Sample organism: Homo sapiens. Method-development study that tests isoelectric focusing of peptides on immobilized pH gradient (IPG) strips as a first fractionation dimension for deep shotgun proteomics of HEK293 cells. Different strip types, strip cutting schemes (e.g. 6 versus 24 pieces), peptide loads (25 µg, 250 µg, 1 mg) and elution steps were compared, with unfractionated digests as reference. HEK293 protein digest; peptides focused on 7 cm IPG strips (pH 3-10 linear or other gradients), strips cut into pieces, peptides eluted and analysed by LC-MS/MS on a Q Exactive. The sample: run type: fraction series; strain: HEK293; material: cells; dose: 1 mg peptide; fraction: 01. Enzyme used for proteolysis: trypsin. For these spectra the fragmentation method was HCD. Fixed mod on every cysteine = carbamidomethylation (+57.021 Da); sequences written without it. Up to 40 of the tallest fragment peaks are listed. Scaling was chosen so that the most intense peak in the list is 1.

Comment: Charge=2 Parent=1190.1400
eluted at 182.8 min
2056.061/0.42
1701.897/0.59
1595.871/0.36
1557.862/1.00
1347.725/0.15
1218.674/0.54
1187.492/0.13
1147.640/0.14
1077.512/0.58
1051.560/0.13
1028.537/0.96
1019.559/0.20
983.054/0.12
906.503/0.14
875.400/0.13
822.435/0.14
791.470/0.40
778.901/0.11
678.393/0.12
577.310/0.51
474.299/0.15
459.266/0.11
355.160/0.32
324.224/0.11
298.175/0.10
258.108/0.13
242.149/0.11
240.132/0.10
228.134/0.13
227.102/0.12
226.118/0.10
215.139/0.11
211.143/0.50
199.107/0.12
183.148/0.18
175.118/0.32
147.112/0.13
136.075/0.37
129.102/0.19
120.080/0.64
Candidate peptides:
* LPLPEQGSPLEAQLDAFVSVLR [0.99]
Modified residues: none
Theoretical neutral mass: 2378.2846 Da
Error: -8.0 ppm
Intensity explained: 68%
Bond coverage: 11 of 21
Species: Homo sapiens
Precursor neutral mass: 2378.265 Da
Order not shown by the fragments: L1-P2, P4-Q6, G7-S8, P9-L10, Q13-L14, A16-V18, S19-L21
Ion assignments:
1557.862 → y14
1028.537 → y19^2
120.080 → imm. F
1701.897 → y16
1218.674 → y11
211.143 → b2
2056.061 → y19
791.470 → y7
175.118 → y1
355.160 → internal PEQ
183.148 → a2
1347.725 → y12
474.299 → y4
822.435 → b8
906.503 → y8
1147.640 → y10
258.108 → internal EQ
227.102 → internal PE
199.107 → internal PE-CO
678.393 → b6
242.149 → internal QL
324.224 → b3
298.175 → internal SPL